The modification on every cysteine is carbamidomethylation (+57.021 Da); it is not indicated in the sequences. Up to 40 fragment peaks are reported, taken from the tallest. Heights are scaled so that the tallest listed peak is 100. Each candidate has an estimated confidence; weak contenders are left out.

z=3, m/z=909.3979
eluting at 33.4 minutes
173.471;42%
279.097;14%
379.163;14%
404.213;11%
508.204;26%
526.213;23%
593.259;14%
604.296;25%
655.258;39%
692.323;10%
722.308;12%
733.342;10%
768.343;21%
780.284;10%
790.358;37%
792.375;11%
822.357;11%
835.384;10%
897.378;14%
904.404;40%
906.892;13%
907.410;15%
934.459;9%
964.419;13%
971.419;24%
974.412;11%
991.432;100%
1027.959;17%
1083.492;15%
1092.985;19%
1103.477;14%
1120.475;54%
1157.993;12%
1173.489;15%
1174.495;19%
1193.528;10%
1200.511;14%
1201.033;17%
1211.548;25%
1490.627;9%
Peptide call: EPTSEEIEKGEYDVESNGEAEQEK
Estimated confidence: fairly confident, 90%
Mods: none
Molecular formula: C112H172N28O51
Calculated monoisotopic mass: 2725.1726 Da
Explained intensity: 55%
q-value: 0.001
Protein match: Nucleosome assembly protein Nap1 (nap1, B6K249)
Species: Schizosaccharomyces japonicus
Observed mass: 2725.172 Da
Residues whose order the peaks leave open: E1-V14, A20-E21, Q22-K24
Fragment ions:
173.471;42% [?]
279.097;14% [int YD]
379.163;14% [?]
404.213;11% [y3]
508.204;26% [?]
526.213;23% [b5-H2O]
593.259;14% [?]
604.296;25% [y5]
655.258;39% [b6-H2O]
692.323;10% [?]
722.308;12% [?]
733.342;10% [y6]
768.343;21% [b7-H2O]
780.284;10% [?]
790.358;37% [y7]
792.375;11% [?]
822.357;11% [?]
835.384;10% [?]
897.378;14% [b8-H2O]
904.404;40% [y8]
906.892;13% [?]
907.410;15% [?]
934.459;9% [?]
964.419;13% [?]
971.419;24% [?]
974.412;11% [y9-NH3]
991.432;100% [y9]
1027.959;17% [?]
1083.492;15% [b10-NH3]
1092.985;19% [?]
1103.477;14% [?]
1120.475;54% [y10]
1157.993;12% [?]
1173.489;15% [?]
1174.495;19% [?]
1193.528;10% [?]
1200.511;14% [?]
1201.033;17% [?]
1211.548;25% [b11-H2O]
1490.627;9% [b13-NH3]

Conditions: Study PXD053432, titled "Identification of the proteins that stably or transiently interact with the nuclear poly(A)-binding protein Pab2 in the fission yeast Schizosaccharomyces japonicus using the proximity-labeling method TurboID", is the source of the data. The material is from Schizosaccharomyces japonicus. Recorded for this sample: material: vegetative cells; genotype: Pab2-TurboID fusion; treatment: bait: Pab2-TurboID proximity labeling; extract: streptavidin enrichment of biotinylated proteins. Digestion of the proteins employed trypsin. The fragmentation method was HCD, and the measurements were made on Orbitrap Fusion.